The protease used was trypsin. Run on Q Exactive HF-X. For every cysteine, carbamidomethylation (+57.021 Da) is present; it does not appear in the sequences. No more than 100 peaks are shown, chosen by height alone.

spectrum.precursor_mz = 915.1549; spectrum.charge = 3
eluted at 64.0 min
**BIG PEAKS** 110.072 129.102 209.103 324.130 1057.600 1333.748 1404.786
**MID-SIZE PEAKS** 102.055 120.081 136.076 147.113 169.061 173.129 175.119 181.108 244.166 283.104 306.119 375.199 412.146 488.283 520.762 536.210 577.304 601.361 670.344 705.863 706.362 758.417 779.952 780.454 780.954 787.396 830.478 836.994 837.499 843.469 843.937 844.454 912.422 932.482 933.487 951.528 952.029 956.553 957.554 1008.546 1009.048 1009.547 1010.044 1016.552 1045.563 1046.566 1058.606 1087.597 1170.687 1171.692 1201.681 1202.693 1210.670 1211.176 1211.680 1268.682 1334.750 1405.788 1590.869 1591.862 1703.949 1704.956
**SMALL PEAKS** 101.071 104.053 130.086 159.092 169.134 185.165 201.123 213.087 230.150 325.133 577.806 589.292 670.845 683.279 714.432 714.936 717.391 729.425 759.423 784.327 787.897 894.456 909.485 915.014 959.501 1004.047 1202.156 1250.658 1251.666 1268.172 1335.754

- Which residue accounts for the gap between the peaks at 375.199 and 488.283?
  The residue matching the gap of 113.084 is leucine or isoleucine (L/I), residue mass 113.084.

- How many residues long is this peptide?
  23 residues long.

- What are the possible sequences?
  {"HADPDFTKKLWAYLTINQLLAER": "99%"}

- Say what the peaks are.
  175.12 → y1
375.20 → y3
488.28 → y4
601.36 → y5
729.43 → y6
843.47 → y7
956.55 → y8
1057.60 → y9
1170.69 → y10
1333.75 → y11
1404.79 → y12
1590.87 → y13
1703.95 → y14
1210.67 → y20++
209.10 → b2
324.13 → b3
536.21 → b5
683.28 → b6
784.33 → b7
912.42 → b8
520.76 → b9++
577.30 → b10++
670.34 → b11++
705.86 → b12++
787.40 → b13++
843.94 → b14++
894.46 → b15++
1202.16 → y20-NH3++
306.12 → b3-H2O
181.11 → a2
909.49 → parent-NH3+++
213.09 → int DP
230.15 → int TK
717.39 → int PDFTKK
101.07 → immonium Q
102.06 → immonium E
110.07 → immonium H
120.08 → immonium F
136.08 → immonium Y
159.09 → immonium W
325.13 → b3 13C
577.81 → b10++ 13C
670.85 → b11++ 13C
706.36 → b12++ 13C
787.90 → b13++ 13C
957.55 → y8 13C
1058.61 → y9 13C
1171.69 → y10 13C
1211.18 → y20++ 13C
1211.68 → y20++ 13C2
1334.75 → y11 13C
1335.75 → y11 13C2
1405.79 → y12 13C
1591.86 → y13 13C
1704.96 → y14 13C

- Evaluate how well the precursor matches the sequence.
  Expected m/z 915.1571; deviation -2.4 ppm.